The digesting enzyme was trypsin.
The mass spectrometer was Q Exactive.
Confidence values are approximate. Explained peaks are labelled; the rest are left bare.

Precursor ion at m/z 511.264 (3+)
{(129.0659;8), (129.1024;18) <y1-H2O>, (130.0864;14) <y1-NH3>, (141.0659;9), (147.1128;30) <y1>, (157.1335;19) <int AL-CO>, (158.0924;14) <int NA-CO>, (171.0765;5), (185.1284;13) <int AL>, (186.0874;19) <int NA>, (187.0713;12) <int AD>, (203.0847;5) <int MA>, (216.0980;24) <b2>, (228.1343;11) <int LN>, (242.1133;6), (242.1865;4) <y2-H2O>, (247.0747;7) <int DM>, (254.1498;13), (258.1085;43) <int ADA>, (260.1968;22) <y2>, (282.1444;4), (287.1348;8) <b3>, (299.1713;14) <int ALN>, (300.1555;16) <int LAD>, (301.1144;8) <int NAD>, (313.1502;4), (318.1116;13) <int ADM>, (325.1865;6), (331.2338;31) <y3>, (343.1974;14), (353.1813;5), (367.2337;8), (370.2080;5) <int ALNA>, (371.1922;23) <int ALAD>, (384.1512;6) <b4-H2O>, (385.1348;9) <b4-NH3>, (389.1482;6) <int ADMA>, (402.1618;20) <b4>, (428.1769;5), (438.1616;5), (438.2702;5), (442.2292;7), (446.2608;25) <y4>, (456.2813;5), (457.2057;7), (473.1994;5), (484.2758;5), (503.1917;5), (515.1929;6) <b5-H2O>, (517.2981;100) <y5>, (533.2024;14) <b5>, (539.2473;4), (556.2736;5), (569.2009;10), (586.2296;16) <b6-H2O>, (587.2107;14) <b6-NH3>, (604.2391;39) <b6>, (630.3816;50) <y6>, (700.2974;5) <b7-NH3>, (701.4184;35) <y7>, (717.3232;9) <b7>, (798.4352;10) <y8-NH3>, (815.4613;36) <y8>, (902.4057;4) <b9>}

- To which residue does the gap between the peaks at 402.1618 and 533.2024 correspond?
  Observed 131.0406, residue mass 131.0405, matched to methionine (M).

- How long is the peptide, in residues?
  15 residues.

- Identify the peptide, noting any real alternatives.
  TNADMALNALADALK (very high)

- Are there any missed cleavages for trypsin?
  Missed cleavages: none.

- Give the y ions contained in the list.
  y1, y2, y3, y4, y5, y6, y7 and y8.

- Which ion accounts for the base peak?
  Ion y5 is the peak at m/z 517.2981: the last 5 residues (ADALK), charge 1+.